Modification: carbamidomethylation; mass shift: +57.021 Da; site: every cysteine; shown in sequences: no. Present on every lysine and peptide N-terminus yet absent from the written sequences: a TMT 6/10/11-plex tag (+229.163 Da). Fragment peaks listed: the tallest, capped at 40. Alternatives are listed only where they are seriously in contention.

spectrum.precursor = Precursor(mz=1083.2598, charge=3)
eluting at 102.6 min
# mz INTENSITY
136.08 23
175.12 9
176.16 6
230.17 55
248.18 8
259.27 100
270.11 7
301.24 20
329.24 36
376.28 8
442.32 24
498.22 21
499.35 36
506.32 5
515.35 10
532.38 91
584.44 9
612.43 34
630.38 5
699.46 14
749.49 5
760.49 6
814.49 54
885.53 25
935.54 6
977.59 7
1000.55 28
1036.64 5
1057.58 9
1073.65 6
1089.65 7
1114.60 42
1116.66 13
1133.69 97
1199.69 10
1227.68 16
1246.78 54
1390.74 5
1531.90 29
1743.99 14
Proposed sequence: VIGISDAN[Deamidated]GGLYNPDGLDIPYLLDKR (0.50) / VIGISDAN[Deamidated]GGLYNPDGIDIPYLLDKR (0.50)
These differ only by I and L, which have the same mass.
Explained peaks for the first candidate:
mz,ion
1133.69,y7
532.38,y2
230.17,tag ion
814.49,b6
1246.78,y8
1114.60,b10
329.24,b1
499.35,b3
612.43,b4
1531.90,y11
1000.55,b8
885.53,b7
442.32,b2
136.08,imm(Y)
498.22,internal-PDGLD
301.24,a1
1227.68,b11
699.46,b5
1743.99,y13
1116.66,y7-NH3
1199.69,a11
515.35,y2-NH3
584.44,a4
1057.58,b9
175.12,y1
270.11,internal-PDG
760.49,y4
630.38,y3-NH3
1390.74,b12
1036.64,y6

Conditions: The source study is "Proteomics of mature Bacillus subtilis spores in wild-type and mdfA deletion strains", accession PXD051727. Organism(s): Bacillus subtilis PY79. Conditions of this sample: strain: PY79; material: mature spores; extract: high pH reversed-phase peptide fraction; fraction: 5. Protease used: trypsin. The spectra were recorded on Orbitrap Fusion.